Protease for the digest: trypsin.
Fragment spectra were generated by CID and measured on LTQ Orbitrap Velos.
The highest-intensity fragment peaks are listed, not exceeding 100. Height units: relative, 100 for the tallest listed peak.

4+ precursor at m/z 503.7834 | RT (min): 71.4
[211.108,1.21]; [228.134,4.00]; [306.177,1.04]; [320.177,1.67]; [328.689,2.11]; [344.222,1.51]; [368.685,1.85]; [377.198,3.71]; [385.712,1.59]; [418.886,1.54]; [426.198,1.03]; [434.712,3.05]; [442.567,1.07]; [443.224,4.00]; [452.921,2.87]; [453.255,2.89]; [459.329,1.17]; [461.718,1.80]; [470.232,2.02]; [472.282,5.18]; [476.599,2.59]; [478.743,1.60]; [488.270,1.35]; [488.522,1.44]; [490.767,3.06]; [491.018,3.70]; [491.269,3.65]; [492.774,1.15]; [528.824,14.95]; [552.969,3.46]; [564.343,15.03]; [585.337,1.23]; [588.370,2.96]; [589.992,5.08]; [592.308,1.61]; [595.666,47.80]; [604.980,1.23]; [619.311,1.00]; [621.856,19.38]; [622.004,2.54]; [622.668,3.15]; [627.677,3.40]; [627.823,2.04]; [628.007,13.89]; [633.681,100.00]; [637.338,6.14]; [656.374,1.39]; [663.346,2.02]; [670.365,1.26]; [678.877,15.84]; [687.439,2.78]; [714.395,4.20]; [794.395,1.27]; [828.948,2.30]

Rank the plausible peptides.
INKTQANDALNAAVEAIKK
Estimated confidence: very strong, 99%
Other candidates: n/a

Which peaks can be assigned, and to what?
[(211.108, "b2-NH3"), (228.134, "b2"), (320.177, "b6-NH3^2+"), (328.689, "b6^2+"), (344.222, "y6^2+"), (377.198, "b7-NH3^2+"), (385.712, "b7^2+"), (434.712, "b8-NH3^2+"), (443.224, "b8^2+"), (452.921, "y13^3+"), (453.255, "y13^3+ isotope"), (459.329, "y4"), (470.232, "b9-NH3^2+"), (472.282, "y9^2+"), (476.599, "y14^3+"), (478.743, "b9^2+"), (528.824, "y10^2+"), (552.969, "y16^3+"), (564.343, "y11^2+"), (585.337, "b5"), (588.370, "y5"), (592.308, "b11^2+"), (595.666, "y17^3+"), (619.311, "b12-NH3^2+"), (621.856, "y12^2+"), (622.668, "b18^3+"), (627.823, "b12^2+"), (633.681, "y18^3+"), (656.374, "b6"), (663.346, "b13^2+"), (670.365, "y13-NH3^2+"), (678.877, "y13^2+"), (687.439, "y6"), (714.395, "y14^2+"), (828.948, "y16^2+")]

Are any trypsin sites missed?
2 missed: after K3 and K18.

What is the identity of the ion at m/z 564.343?
The ion at m/z 564.343 is y11^2+, corresponding to the last 11 residues (ALNAAVEAIKK), charge 2+.

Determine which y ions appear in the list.
y4, y5, y6, y9, y10, y11, y12, y13, y14, y16, y17 and y18.